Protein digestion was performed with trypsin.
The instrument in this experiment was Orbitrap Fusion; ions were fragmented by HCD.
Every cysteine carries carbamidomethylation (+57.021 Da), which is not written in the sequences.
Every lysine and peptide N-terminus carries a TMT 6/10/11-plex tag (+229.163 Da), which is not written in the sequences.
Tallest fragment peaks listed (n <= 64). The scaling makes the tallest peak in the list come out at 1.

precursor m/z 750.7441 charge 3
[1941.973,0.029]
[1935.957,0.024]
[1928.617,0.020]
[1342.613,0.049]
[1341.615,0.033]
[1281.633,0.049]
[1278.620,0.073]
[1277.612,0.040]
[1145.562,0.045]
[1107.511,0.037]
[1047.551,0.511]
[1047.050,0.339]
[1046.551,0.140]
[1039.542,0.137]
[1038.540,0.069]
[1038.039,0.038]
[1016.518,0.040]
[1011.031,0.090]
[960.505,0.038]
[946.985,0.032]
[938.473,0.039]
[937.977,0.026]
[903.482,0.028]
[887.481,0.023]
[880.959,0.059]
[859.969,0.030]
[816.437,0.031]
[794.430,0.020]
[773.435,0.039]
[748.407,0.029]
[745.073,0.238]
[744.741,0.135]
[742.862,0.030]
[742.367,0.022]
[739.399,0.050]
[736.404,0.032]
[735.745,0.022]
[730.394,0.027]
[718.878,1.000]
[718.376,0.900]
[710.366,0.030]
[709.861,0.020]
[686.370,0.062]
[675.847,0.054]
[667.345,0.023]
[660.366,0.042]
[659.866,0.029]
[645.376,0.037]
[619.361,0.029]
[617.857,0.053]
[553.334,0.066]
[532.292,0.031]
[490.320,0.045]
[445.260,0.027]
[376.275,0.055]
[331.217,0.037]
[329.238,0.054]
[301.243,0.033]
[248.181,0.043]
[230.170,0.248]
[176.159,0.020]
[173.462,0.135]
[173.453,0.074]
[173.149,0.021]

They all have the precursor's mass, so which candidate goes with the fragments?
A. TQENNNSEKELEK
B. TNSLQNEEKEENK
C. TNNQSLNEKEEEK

Result: B, TNSLQNEEKEENK.

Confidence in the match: 0.99
Peak identities: 376.275 -> y1, 490.320 -> y2, 619.361 -> y3, 748.407 -> y4, 553.334 -> y5²⁺, 617.857 -> y6²⁺, 739.399 -> y8²⁺, 859.969 -> y10²⁺, 903.482 -> y11²⁺, 960.505 -> y12²⁺, 331.217 -> b1, 445.260 -> b2, 532.292 -> b3, 645.376 -> b4, 773.435 -> b5, 887.481 -> b6, 1016.518 -> b7, 1145.562 -> b8, 816.437 -> b10²⁺, 880.959 -> b11²⁺, 937.977 -> b12²⁺, 730.394 -> y4-H2O, 794.430 -> y9-H2O²⁺, 744.741 -> p-H2O³⁺, 745.073 -> p-NH3³⁺, 230.170 -> cleaved tag, 938.473 -> b12²⁺+i